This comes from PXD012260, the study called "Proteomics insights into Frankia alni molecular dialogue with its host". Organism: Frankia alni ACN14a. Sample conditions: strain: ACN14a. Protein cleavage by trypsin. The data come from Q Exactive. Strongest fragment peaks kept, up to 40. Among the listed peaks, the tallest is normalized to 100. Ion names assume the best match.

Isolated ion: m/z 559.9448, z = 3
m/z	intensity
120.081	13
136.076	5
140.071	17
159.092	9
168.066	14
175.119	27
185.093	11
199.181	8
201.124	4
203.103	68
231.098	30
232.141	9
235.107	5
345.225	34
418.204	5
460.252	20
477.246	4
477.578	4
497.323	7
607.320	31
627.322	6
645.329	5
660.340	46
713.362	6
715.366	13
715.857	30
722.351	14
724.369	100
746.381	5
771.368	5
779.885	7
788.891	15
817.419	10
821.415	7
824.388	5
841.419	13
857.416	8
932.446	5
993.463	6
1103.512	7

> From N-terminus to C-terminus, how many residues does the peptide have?
15 amino acid residues.

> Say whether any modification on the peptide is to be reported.
No reportable modification.

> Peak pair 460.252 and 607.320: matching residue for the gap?
The difference is 147.068, which corresponds to phenylalanine (F), residue mass 147.068.

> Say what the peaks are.
120.081 [imm(F)]; 175.119 [y(1)+]; 203.103 [a(2)+]; 231.098 [b(2)+]; 345.225 [y(3)+]; 460.252 [y(4)+]; 607.320 [y(5)+]; 660.340 [y(12)++]; 715.366 [y(13)-H2O++]; 715.857 [y(13)-NH3++]; 722.351 [y(6)+]; 724.369 [y(13)++]; 779.885 [y(14)-H2O++]; 788.891 [y(14)++]; 821.415 [y(7)+]; 857.416 [b(8)+]; 993.463 [y(9)+]

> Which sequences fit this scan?
TEQGLRGDVDFDAVR
Confidence: 0.99

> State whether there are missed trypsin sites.
Missed cleavages: 1; C-terminal to R6.

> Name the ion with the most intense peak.
Identity of m/z 724.369: y(13)++ - the last 13 residues (QGLRGDVDFDAVR), charge 2+.

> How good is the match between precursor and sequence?
Computed m/z 559.9445, giving +0.5 ppm error.

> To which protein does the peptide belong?
Bifunctional protein FolD 2 (folD2, Q0RI14), residues 235 to 249.